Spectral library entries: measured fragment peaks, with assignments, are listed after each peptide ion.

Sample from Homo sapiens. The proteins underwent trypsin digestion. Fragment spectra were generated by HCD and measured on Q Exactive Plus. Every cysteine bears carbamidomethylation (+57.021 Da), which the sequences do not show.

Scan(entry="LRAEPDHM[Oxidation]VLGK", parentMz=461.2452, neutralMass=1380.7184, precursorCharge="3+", mass=[822.481,736.363,703.295,683.351,682.358,635.314,591.293,579.289,541.332,536.247,533.260,527.297,499.324,483.728,470.269,452.223,451.729,445.312,439.914,433.906,429.087,410.210,396.213,359.028,350.693,318.693,218.060,204.134,186.123,186.087,175.119,159.112,158.092,147.113,136.076,130.087,129.102,120.081,110.072,102.055], int=[4,9,5,4,22,9,17,4,9,10,13,7,7,24,14,8,15,8,29,8,15,19,10,25,7,7,21,20,12,11,14,9,17,34,25,27,100,16,42,12], assignment=["","","","y6-NH3","b6","","","","","","b9(2+)","","y5-CH4SO","b8(2+)","b4","","","","precursor-CH4SO(3+)","","","b7(2+)","","","y6(2+)","y6-CH4SO(2+)","","y2","y2-H2O","","","y3(2+)","","y1","","y1-NH3","y1-H2O","","imm(H)","imm(E)"])
Confidence: near certain